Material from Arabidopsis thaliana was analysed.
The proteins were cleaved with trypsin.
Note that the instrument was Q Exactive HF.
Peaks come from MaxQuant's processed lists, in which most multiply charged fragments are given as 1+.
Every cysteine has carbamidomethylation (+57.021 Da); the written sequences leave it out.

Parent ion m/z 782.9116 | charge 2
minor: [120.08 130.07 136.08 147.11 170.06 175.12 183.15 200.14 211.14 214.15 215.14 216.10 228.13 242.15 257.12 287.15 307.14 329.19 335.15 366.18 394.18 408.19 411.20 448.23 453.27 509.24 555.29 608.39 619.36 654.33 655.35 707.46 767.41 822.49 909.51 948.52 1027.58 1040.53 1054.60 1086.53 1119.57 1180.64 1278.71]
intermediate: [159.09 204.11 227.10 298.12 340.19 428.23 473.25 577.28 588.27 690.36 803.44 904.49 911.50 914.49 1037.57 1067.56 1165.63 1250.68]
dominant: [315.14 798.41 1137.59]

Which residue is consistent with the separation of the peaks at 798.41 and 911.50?
The distance between the peaks is 113.09, which fits the residue mass of leucine or isoleucine (L/I), 113.08.

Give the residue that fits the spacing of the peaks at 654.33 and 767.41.
The interval measures 113.08 and matches leucine or isoleucine (L/I), residue mass 113.08.

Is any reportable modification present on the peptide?
Yes, list deamidation on N9.

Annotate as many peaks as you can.
159.09	imm. W
175.12	y1
183.15	internal IP-CO
211.14	internal IP
214.15	internal QI-CO
227.10	internal PE
242.15	internal QI
287.15	a2
298.12	b2-NH3
315.14	b2
329.19	y3
340.19	internal IPE
411.20	b3-NH3
428.23	b3
453.27	internal IPEI
473.25	y5
588.27	y6
654.33	b5
767.41	b6
798.41	y8
911.50	y9
1040.53	y10
1119.57	y11-H2O
1137.59	y11
1250.68	y12

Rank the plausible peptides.
WQIPEIPLN[Deamidated]GSPGR
Assignment confidence: 99%

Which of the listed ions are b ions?
b2, b3, b5 and b6.